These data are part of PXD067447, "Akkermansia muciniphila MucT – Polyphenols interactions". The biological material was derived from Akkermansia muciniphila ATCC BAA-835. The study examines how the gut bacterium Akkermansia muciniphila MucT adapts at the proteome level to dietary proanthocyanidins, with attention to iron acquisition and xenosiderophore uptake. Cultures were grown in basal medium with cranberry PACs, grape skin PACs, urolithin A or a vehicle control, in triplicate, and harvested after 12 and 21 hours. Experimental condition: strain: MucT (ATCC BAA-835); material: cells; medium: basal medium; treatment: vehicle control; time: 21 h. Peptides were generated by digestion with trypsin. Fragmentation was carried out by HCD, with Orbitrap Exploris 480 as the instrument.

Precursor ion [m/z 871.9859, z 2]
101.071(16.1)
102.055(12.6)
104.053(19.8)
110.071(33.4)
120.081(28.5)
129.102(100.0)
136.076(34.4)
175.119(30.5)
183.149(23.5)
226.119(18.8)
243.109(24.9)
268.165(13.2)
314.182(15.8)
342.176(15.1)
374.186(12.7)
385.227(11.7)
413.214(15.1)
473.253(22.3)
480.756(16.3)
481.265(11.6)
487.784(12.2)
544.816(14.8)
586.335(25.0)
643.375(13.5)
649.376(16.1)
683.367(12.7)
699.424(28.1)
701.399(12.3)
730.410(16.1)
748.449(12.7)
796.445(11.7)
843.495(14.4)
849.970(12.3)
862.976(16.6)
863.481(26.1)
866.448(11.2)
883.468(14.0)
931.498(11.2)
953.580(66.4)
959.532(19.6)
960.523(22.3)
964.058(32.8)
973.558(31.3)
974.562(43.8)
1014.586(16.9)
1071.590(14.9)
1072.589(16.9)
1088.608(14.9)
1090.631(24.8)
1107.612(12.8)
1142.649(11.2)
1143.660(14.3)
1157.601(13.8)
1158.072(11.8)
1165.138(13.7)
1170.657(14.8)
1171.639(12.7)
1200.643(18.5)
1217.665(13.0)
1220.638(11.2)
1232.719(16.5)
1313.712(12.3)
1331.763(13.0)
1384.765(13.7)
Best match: AGNVALEEVIMALRTR (confidence 90%)
Chemical formula: C74H131N23O23S; Mass error: +3.6 ppm; Explained intensity: 27%; Backbone bonds with an ion: 6 of 15
Peak labels:
m/z 175.119: y1+
m/z 863.481: precursor-H2O++ iso1
m/z 243.109: b3+
m/z 104.053: immonium M
m/z 1200.643: y10-NH3+
m/z 1072.589: y9-NH3+ iso1
m/z 862.976: precursor-H2O++
m/z 101.071: a2+
m/z 730.410: y6-NH3+
m/z 314.182: a4+
m/z 413.214: b5+
m/z 342.176: b4+
m/z 1071.590: y9-NH3+
m/z 544.816: y9++
m/z 843.495: y7-NH3+
m/z 1384.765: y12-NH3+
m/z 1217.665: y10+
m/z 102.055: immonium E
m/z 701.399: y12++
m/z 1313.712: y11-NH3+
Probable co-eluting peptide: FIREHLYPIPGLLEEMGFSYDPQVGAFKAR, charge 4, m/z 870.95; its peaks: y6+ 649.376, b5+ 683.367, y7+ 748.449, b6+ 796.445, y9+ 973.558